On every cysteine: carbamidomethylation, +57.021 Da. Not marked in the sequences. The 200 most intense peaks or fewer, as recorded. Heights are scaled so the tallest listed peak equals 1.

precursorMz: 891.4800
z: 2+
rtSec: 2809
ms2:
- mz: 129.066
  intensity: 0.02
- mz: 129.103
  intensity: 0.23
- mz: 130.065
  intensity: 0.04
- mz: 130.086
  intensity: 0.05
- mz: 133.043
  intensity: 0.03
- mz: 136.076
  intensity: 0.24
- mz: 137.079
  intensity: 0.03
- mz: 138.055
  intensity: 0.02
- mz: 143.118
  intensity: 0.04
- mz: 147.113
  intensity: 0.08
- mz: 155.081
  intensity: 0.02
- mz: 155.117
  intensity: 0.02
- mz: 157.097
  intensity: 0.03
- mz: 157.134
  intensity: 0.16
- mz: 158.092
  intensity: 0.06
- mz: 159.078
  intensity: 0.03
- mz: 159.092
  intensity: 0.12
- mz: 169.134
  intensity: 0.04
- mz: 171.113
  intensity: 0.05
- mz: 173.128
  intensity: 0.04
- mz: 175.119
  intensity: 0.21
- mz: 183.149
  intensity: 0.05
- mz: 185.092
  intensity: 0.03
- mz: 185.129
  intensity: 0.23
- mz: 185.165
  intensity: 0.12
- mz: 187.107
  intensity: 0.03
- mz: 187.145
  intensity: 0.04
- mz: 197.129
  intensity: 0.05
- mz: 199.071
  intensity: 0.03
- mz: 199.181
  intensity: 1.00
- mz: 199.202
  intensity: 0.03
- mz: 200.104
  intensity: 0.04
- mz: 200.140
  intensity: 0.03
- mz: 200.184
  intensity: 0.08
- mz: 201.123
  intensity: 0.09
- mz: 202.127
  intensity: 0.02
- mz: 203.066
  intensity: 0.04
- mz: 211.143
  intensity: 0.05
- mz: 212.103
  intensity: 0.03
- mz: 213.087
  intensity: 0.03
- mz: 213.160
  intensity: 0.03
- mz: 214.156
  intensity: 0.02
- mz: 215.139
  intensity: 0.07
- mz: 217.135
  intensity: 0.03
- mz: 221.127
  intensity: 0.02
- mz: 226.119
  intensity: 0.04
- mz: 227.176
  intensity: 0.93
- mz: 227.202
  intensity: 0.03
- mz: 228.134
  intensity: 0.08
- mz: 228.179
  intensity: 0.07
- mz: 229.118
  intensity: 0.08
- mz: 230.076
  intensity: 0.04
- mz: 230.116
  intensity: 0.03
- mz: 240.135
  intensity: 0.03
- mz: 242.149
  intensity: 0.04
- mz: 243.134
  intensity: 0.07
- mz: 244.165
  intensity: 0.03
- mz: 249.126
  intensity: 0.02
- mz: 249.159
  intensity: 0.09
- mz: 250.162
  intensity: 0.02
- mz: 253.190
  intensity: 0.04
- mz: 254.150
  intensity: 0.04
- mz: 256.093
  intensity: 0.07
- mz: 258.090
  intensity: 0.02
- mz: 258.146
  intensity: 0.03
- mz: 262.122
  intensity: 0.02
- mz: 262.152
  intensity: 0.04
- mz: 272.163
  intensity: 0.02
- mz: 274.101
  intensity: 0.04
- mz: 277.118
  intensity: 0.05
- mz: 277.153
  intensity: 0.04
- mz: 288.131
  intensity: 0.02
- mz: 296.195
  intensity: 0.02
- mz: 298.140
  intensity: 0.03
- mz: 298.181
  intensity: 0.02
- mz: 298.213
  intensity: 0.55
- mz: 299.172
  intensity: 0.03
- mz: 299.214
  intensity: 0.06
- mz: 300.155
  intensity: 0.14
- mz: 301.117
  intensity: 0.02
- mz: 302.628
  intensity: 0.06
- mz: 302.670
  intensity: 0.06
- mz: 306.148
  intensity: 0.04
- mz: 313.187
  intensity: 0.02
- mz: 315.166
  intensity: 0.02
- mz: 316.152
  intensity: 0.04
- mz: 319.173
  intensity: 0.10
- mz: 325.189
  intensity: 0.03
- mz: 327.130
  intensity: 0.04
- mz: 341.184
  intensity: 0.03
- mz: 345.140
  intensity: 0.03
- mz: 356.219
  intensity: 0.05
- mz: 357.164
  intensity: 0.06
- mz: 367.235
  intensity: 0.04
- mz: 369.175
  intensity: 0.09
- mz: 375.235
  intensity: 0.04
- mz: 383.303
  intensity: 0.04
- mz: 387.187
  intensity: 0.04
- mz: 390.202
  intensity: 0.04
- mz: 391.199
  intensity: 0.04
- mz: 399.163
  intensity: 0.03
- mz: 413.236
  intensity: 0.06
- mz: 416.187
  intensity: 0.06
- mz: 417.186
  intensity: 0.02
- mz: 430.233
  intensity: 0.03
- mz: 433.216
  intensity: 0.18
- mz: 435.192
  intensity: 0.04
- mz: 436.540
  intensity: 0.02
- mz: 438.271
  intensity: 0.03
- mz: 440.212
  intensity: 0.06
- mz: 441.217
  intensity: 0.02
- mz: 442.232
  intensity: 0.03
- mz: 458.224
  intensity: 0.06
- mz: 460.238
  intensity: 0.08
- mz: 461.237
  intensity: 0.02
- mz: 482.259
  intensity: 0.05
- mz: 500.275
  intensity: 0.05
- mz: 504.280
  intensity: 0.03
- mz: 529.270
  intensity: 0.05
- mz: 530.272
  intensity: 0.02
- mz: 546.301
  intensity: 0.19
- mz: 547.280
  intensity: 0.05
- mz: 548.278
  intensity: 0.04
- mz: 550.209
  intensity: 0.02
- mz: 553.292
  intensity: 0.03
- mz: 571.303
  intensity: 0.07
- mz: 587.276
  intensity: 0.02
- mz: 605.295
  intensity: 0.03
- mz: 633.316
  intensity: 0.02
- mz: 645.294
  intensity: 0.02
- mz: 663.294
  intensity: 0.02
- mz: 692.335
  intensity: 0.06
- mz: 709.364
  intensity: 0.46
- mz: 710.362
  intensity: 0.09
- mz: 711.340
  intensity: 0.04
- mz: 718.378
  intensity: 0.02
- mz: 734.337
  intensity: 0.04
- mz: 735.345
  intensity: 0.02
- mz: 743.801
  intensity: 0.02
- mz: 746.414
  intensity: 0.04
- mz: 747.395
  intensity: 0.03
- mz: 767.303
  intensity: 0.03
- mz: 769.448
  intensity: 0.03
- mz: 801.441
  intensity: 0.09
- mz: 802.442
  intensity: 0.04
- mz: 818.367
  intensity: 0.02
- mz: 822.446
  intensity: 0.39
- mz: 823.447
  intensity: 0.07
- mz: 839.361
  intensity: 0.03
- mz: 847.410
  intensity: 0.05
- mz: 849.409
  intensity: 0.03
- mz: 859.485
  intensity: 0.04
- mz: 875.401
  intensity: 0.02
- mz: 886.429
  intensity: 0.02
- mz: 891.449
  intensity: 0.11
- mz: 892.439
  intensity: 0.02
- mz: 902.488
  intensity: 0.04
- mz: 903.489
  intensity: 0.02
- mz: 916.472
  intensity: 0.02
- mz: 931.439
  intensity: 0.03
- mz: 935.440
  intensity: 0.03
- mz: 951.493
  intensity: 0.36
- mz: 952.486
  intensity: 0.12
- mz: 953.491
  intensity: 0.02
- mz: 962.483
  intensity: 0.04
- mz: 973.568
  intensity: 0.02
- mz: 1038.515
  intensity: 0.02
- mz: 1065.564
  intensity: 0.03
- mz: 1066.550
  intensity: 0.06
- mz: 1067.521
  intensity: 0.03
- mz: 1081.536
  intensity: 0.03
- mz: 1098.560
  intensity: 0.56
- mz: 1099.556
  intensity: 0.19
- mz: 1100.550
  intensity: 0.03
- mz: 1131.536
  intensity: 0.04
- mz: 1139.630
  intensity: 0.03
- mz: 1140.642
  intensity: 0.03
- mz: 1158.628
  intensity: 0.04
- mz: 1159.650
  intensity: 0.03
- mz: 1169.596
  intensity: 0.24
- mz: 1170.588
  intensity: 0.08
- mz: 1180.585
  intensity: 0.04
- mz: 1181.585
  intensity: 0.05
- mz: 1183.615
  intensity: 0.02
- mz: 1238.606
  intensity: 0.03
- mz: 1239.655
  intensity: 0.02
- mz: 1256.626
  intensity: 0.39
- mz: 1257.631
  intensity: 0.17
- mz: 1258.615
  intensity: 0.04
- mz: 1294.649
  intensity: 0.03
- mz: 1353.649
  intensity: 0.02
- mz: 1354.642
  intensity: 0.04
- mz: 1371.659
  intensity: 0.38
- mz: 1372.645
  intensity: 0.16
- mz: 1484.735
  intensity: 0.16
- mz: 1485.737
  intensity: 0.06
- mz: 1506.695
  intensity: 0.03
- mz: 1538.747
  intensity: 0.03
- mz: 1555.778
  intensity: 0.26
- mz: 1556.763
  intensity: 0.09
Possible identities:
1. IIALDSAFEIYLNGSR (confident)
Modifications: none
Molecular formula: C81H128N20O25
Error: +5.3 ppm
Matched intensity: 62%
Backbone bonds with an ion: 14 of 15
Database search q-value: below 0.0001
From protein: Galectin carbohydrate recognition domain (EmuJ_000226500, A0A087W1R9)
Location: 99-114
Organism: Echinococcus multilocularis
Measured neutral mass: 1780.945 Da
Order not fixed by the main ion series: none
Annotated peaks:
- 175.119: y1
- 262.152: y2
- 319.173: y3
- 433.216: y4
- 546.301: y5
- 709.364: y6
- 822.446: y7
- 951.493: y8
- 1098.560: y9
- 1169.596: y10
- 1256.626: y11
- 1371.659: y12
- 1484.735: y13
- 1555.778: y14
- 227.176: b2
- 298.213: b3
- 158.092: y1-NH3
- 416.187: y4-NH3
- 529.270: y5-NH3
- 692.335: y6-NH3
- 1081.536: y9-NH3
- 1353.649: y12-H2O
- 1538.747: y14-NH3
- 199.181: a2
- 157.134: internal-IA-CO
- 159.078: internal-SA
- 185.129: internal-IA
- 200.140: internal-LN-CO
- 201.123: internal-LD-CO
- 203.066: internal-DS
- 215.139: internal-EI-CO
- 228.134: internal-LN
- 229.118: internal-LD
- 243.134: internal-EI
- 249.126: internal-FE-CO
- 249.159: internal-IY-CO
- 277.118: internal-FE
- 277.153: internal-IY
- 298.140: internal-LDS-H2O
- 300.155: internal-ALD
- 306.148: internal-SAF
- 316.152: internal-LDS
- 387.187: internal-ALDS
- 390.202: internal-FEI
- 391.199: internal-YLN
- 461.237: internal-AFEI
- 504.280: internal-IYLN
- 136.076: Imm-Y
- 137.079: Imm-Y M+1
- 202.127: internal-LD-CO M+1
- 228.179: b2 M+1
- 250.162: internal-IY-CO M+1
- 299.214: b3 M+1
- 530.272: y5-NH3 M+1
- 710.362: y6 M+1
- 823.447: y7 M+1
- 1099.556: y9 M+1
- 1257.631: y11 M+1
- 1354.642: y12-H2O M+1
- 1485.737: y13 M+1

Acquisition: The sample was obtained from Echinococcus multilocularis. Sample details: material: metacestode vesicle tissue; method: nanoLC C18, Q Exactive, data-dependent label-free. Proteolysis: trypsin. Which fragmentation method? HCD.